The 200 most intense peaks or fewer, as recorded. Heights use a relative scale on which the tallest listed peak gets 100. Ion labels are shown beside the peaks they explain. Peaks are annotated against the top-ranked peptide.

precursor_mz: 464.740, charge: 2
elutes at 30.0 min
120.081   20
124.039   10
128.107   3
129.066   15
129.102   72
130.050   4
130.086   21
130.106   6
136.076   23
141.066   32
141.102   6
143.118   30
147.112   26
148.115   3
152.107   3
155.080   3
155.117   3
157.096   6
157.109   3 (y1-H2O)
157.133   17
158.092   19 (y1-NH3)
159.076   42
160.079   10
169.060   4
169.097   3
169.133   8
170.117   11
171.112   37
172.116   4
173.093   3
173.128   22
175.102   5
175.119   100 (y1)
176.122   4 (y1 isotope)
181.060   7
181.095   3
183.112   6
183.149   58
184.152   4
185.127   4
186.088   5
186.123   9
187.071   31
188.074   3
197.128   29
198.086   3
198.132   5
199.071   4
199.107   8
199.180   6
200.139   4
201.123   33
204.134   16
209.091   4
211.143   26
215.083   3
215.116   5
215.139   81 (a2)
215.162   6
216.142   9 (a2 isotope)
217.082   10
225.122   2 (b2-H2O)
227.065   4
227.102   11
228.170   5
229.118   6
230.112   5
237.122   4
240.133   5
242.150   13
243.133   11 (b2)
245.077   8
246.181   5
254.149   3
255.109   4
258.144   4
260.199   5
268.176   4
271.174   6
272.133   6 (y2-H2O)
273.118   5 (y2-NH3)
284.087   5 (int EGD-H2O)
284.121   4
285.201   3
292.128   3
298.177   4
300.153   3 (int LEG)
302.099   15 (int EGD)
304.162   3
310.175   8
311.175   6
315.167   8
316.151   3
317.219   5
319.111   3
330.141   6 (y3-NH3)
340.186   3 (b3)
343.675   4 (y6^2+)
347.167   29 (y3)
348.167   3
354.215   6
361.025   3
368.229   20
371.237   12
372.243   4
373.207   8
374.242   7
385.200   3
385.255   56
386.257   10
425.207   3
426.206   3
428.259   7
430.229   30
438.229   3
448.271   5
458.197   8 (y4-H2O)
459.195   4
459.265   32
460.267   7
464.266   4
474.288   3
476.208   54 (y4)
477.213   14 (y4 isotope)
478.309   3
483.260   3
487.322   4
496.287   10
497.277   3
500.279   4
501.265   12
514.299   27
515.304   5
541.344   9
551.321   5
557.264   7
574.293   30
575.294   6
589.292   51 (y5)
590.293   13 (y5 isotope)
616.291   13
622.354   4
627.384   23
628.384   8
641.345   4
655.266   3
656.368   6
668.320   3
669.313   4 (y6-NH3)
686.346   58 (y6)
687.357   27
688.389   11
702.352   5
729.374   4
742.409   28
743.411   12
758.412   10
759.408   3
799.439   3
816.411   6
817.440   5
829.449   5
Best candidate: EIPLEGDR
Confidence: 90%
Also possible: GEDIEPLR, 5%
Calculated monoisotopic mass: 927.4662 Da
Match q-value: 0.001
Source protein: Glutamate decarboxylase (gadB, B4EWN7)
Organism: Proteus mirabilis
Observed mass: 927.465 Da
Order not fixed by the main ion series: E1-I2, G6-D7

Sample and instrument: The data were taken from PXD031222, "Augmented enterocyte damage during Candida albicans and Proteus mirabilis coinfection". The study's record names Candida albicans and Proteus mirabilis HI4320. The sample: strain: HI4320; medium: KBM cell culture medium; treatment: none (unconditioned medium); time: 5 h. The protein sample was treated with trypsin for digestion. Tandem mass spectra were obtained on Q Exactive HF.